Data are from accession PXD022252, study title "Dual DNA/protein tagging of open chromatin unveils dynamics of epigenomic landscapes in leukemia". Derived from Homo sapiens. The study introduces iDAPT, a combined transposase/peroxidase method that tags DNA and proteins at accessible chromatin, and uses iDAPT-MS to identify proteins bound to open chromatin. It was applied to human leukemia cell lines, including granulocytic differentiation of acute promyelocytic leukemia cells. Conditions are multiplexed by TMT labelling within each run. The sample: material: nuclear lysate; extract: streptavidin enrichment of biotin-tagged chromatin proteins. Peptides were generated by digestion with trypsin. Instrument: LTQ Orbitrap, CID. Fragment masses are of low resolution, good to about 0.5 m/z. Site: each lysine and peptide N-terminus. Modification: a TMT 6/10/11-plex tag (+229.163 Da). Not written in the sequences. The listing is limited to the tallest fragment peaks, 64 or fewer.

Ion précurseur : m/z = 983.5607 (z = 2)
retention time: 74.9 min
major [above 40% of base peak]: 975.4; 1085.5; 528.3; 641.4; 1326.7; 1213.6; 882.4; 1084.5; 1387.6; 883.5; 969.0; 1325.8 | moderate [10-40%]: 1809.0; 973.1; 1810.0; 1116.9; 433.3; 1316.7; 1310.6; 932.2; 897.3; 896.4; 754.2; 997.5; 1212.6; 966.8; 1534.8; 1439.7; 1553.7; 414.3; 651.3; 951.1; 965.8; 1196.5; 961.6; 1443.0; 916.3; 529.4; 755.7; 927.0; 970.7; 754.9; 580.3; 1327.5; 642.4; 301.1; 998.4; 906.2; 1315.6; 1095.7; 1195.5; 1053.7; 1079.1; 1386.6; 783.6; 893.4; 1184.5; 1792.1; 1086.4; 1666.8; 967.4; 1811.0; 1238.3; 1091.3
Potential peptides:
1. ALNILQSTNMAFGK, probability 99%
Formula: C82[13C]8H150N20[15N]2O24S | Share of listed intensity explained: 39% | Protein: Replication factor C subunit 5 (RFC5, P40937) | Taxon: Homo sapiens | Neutral mass: 1965.107 Da
Peak labels:
  975.4 parent-NH3^2
  528.3 b(3)
  641.4 b(4)
  882.4 b(6)
  1084.5 y(8)
  1325.8 y(10)
  433.3 y(2)
  896.4 y(6)
  997.5 y(7)
  1212.6 y(9)
  1534.8 y(12)-H2O
  414.3 b(2)
  651.3 y(4)
  529.4 b(3) M+1
  580.3 y(3)
  642.4 b(4) M+1
  301.1 b(1)
  998.4 y(7) M+1
  1315.6 b(10)
  1195.5 y(9)-NH3
  1386.6 b(11)
  1184.5 b(9)